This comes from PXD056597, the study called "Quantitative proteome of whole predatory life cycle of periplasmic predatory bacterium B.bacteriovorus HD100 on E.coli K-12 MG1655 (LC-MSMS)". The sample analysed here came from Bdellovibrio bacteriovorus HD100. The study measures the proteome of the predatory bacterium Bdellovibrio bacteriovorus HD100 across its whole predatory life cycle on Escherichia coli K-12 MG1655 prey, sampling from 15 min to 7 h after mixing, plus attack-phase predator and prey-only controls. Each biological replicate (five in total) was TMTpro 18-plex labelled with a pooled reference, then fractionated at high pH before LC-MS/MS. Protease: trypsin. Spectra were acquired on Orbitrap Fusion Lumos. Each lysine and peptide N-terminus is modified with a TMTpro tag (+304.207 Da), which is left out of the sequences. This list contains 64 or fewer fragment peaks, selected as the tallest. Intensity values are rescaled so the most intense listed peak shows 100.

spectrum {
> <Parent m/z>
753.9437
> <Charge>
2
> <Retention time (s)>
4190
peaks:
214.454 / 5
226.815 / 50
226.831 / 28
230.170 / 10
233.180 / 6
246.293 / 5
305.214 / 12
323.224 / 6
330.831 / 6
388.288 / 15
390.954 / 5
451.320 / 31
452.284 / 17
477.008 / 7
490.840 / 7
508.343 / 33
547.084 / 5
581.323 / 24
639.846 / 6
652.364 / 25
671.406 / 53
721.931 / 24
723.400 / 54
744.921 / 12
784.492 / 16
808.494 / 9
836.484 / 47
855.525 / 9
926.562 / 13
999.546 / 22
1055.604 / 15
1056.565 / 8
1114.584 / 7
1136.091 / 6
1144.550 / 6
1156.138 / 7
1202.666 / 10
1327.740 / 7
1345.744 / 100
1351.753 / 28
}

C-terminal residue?
K, lysine.

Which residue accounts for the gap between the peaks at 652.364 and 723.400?
Here the gap is 71.036, a match for alanine (A) with its residue mass of 71.037.

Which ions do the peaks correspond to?
451.320 (y1), 508.343 (y2), 671.406 (y3), 784.492 (y4), 855.525 (y5), 926.562 (y6), 1055.604 (y7), 452.284 (b1), 581.323 (b2), 652.364 (b3), 723.400 (b4), 836.484 (b5), 999.546 (b6), 1056.565 (b7), 808.494 (a5), 305.214 (intact tag)

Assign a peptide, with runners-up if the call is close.
FEAAIYGK
Conf.: confident

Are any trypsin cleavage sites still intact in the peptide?
None present.

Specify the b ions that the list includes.
b1, b2, b3, b4, b5, b6 and b7.